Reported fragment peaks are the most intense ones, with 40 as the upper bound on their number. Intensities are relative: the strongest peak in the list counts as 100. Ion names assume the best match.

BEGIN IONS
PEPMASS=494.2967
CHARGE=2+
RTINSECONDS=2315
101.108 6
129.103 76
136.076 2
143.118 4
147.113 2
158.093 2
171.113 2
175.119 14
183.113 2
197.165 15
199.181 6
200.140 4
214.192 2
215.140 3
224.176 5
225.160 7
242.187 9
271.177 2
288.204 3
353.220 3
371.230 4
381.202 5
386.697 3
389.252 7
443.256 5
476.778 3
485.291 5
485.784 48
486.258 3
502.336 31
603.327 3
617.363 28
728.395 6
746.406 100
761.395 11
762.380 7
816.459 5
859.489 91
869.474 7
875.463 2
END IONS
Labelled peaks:
175.119 y1 +R
288.204 y2 +L
389.252 y3 +T
502.336 y4 +L
617.363 y5 +D
746.406 y6 +E
859.489 y7 +L
242.187 b2 +KL
371.230 b3 +E
486.258 b4 +D
158.093 y1-NH3
271.177 y2-NH3
728.395 y6-H2O
224.176 b2-H2O
225.160 b2-NH3
353.220 b3-H2O
101.108 a1
214.192 a2
485.291 parent-H2O++
485.784 parent-NH3++
215.140 LT internal
Top candidate: KLEDLTLR
Estimated confidence: 99%
Modified residues: none
Chemical formula: C43H78N12O14
Error: +2.8 ppm
Share of listed intensity explained: 70%
Order not shown by the fragments: none

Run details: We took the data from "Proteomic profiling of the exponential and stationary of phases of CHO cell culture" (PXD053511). The sample was sourced from Cricetulus griseus. Sample details: strain: CHO-K1GS (non-antibody producing); material: cell pellet; medium: CD FortiCHO with 4 mM L-glutamine; treatment: cycloheximide before harvest; dose: 100 µg/ml for 5 min; time: 96 h (exponential phase). The proteins had been digested by trypsin. Instrument: Orbitrap Eclipse, HCD.